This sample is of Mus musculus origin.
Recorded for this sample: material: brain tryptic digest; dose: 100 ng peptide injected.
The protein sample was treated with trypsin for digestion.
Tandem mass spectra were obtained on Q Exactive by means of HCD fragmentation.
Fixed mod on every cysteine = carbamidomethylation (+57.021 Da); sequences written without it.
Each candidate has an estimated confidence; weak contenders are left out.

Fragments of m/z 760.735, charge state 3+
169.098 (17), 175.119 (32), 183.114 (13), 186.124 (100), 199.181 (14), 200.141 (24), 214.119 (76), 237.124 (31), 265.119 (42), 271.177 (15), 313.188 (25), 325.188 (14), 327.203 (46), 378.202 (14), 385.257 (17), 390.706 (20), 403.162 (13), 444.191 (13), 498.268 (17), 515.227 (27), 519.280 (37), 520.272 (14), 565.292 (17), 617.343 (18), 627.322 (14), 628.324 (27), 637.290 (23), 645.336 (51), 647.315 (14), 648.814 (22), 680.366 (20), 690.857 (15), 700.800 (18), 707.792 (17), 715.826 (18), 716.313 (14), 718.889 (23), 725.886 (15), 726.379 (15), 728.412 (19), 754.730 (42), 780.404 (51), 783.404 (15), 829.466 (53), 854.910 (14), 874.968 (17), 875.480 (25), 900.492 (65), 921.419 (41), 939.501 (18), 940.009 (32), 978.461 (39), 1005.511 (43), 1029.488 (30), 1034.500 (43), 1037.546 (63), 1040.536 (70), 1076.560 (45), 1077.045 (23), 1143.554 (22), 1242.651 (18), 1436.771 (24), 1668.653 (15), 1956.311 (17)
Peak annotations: 175.119 y1 +R, 385.257 y3 +PL, 728.412 y6 +SQQ, 829.466 y7 +T, 900.492 y8 +A, 1037.546 y9 +H, 519.280 y9^2+, 1436.771 y13, 718.889 y13^2+, 874.968 y16^2+ +ALQ, 939.501 y17^2+ +E, 1040.536 y19^2+ +AM, 200.141 b2 +KA, 271.177 b3 +A, 565.292 b11^2+, 1242.651 b12 +L, 725.886 b14^2+ +HA, 183.114 b2-NH3, 754.730 precursor-NH3^3+, 313.188 internal-ALQ, 940.009 y17^2+ isotope
Peptide call: KAAMEALQSQALHATSQQPLR as its M+1 isotope
Probability correct: 60%
Could also be: KAAMEALQ[Deamidated]SQALHATSQQPLR - 25%
Either deamidation, or the instrument picked a heavier isotope.
Protein: Septin-8 (Septin8, Q8CHH9)
Location: 402-422
Taxon: Mus musculus